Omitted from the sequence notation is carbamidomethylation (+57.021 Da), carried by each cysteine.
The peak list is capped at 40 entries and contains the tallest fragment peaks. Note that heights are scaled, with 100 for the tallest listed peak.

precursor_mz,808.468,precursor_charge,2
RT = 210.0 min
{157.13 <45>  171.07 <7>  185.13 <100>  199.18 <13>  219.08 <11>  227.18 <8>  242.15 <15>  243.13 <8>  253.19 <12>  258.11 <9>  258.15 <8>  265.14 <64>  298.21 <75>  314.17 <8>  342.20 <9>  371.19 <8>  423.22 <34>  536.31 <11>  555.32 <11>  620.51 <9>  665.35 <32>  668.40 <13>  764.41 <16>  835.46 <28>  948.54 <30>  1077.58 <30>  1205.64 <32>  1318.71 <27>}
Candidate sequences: not identified
Neutral mass: 1614.921 Da

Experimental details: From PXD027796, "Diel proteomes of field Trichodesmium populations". Experimental condition: organism: Trichodesmium; material: colonies of mixed morphology; setting: open ocean surface, subtropical Atlantic; extract: SDS protein extract, tryptic digest. The enzyme used for digestion was trypsin. Spectrometer: Q Exactive HF.